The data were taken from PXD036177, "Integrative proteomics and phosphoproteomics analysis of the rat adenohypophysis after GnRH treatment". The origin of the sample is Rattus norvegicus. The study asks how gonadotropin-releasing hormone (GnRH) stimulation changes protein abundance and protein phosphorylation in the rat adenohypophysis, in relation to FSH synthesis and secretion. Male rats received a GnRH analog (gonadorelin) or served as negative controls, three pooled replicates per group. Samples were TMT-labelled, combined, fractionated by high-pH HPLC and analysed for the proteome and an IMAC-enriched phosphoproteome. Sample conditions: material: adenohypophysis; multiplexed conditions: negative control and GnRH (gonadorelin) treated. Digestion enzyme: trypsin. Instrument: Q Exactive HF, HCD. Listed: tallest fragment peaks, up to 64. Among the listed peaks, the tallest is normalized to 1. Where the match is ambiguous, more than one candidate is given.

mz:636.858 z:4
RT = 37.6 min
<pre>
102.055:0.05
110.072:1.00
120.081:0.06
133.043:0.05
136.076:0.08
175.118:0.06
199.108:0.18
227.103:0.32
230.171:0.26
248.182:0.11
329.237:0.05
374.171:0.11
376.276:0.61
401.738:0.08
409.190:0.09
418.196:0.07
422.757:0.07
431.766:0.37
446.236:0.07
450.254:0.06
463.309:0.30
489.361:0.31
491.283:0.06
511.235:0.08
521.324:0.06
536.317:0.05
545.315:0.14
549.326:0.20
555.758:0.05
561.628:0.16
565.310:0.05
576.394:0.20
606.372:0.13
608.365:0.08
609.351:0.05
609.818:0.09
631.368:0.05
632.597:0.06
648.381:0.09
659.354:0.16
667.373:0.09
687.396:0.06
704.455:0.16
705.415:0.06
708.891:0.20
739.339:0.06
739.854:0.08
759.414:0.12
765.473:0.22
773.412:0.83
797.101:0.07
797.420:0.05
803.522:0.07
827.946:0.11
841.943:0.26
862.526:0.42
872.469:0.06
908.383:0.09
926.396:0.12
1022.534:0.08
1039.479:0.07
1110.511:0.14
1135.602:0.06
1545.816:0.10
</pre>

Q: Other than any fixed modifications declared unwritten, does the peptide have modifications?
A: Yes, namely a TMT 6/10/11-plex tag on the N-terminus and a TMT 6/10/11-plex tag on K18.

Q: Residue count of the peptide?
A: It has 18 residues.

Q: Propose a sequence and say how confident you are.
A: [TMT6plex]-VSETRPSTMVVEHPEFLK[TMT6plex]
ID confidence: highly likely
Close rivals: none

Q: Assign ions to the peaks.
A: 102.055 -> imm E; 110.072 -> imm H; 120.081 -> imm F; 199.108 -> int PE-CO; 227.103 -> int PE; 230.171 -> intact tag; 329.237 -> b1; 374.171 -> int PEF; 376.276 -> y1; 401.738 -> b5^2+; 422.757 -> y5-H2O^2+; 431.766 -> y5^2+; 489.361 -> y2; 545.315 -> b3; 561.628 -> b13^3+; 609.818 -> b9^2+; 632.597 -> parent-NH3^4+; 659.354 -> b10^2+; 667.373 -> y15^3+; 708.891 -> b11^2+; 765.473 -> y4; 773.412 -> b12^2+; 841.943 -> b13^2+; 862.526 -> y5; 1545.816 -> b12

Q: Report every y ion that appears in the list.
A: y1, y2, y4, y5 and y15.

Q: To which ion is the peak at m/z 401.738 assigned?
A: The ion b5^2+ gives the peak at m/z 401.738; it corresponds to the first 5 residues (VSETR), charge 2+.

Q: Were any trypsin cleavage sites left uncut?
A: Missed sites: 0.